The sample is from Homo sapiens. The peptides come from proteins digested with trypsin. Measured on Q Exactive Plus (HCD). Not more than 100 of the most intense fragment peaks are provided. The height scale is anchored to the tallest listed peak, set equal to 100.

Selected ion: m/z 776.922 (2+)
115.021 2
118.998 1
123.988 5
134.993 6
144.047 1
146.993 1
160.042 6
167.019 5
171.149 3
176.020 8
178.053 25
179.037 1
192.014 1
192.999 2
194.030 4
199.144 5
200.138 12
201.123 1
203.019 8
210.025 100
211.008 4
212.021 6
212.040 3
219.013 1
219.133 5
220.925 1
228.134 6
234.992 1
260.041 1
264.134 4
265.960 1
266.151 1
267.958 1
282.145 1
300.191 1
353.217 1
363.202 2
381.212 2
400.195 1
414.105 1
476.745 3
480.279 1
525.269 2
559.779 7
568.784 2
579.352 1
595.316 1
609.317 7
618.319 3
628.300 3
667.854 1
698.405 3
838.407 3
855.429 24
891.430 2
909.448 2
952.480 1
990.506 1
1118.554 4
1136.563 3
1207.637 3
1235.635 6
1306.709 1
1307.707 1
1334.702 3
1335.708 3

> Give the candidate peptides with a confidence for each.
NILDRQDPPSVVVT 99%

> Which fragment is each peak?
- a2, 200.138
- y2-H2O, 201.123
- y2, 219.133
- b2, 228.134
- internal PPS-H2O, 264.134
- internal PPS, 282.145
- y3-H2O, 300.191
- internal PPSV, 381.212
- internal DRQ, 400.195
- b8++, 476.745
- internal PPSVV, 480.279
- b9++, 525.269
- b10-H2O++, 559.779
- b10++, 568.784
- internal PPSVVV, 579.352
- b5-NH3, 595.316
- b11-H2O++, 609.317
- b11++, 618.319
- b12++, 667.854
- y7, 698.405
- b7-NH3, 838.407
- b7, 855.429
- b8, 952.480
- b10-H2O, 1118.554
- b10, 1136.563
- a11, 1207.637
- b11, 1235.635
- a12, 1306.709
- a12 isotope, 1307.707
- b12, 1334.702
- b12 isotope, 1335.708